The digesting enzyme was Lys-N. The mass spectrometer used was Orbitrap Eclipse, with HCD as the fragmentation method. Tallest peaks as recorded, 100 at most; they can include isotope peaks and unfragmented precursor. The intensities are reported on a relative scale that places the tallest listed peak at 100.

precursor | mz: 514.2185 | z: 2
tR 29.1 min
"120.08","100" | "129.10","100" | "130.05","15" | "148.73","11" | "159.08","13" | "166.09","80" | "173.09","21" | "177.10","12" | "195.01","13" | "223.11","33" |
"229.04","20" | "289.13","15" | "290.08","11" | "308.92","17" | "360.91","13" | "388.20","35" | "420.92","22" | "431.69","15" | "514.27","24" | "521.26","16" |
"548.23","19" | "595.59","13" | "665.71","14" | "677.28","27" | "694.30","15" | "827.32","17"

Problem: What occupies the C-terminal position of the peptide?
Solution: It is phenylalanine (F).

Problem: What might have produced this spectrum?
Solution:
- KC[Carbamidomethyl]VC[Carbamidomethyl]EQGF [0.99]

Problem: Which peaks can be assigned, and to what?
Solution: Imm-F 120.08, y1 166.09, y2 223.11, b2 289.13, int(C[Carbamidomethyl]E) 290.08, b3 388.20, b7^2+ 431.69, b4 548.23, b5 677.28

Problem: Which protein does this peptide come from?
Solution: Tenascin (TNC, P24821), residues 453 to 460.

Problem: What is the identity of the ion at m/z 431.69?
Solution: The annotation at m/z 431.69 is b7^2+, which stands for the first 7 residues (KCVCEQG), charge 2+.

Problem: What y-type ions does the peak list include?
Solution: y1 and y2.